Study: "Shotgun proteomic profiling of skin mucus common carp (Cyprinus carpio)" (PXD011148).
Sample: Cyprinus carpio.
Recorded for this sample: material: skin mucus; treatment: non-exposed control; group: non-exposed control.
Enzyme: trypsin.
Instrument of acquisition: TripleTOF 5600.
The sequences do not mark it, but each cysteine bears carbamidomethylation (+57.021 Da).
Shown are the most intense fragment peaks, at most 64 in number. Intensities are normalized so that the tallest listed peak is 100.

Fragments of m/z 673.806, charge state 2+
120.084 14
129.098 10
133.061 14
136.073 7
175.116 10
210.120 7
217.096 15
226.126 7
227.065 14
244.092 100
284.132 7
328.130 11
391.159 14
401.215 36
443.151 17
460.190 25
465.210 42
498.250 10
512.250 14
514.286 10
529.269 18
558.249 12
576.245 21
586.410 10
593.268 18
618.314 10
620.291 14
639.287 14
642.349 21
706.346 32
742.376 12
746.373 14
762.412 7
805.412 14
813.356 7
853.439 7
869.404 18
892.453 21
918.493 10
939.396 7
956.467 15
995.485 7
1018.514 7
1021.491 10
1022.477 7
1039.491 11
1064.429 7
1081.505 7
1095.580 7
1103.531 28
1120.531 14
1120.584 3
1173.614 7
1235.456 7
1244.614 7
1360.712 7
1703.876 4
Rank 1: DQFSYLQGNM[+15.9949]K
How sure: confident
Modifications: oxidation on M10; Explained intensity: 54%; Cleavages seen: 6 of 10; Neutral mass: 1345.597 Da; Order not shown by the fragments: D1-Q2, G8-K11
Ion assignments: [(136.073, "Y immonium"), (227.065, "b2-NH3"), (244.092, "b2"), (391.159, "b3"), (401.215, "y4-CH4SO"), (460.190, "b4-H2O"), (465.210, "y4"), (529.269, "y5-CH4SO"), (576.245, "y5-NH3"), (593.268, "y5"), (642.349, "y6-CH4SO"), (706.346, "y6"), (805.412, "y7-CH4SO"), (869.404, "y7"), (892.453, "y8-CH4SO"), (956.467, "y8"), (1103.531, "y9")]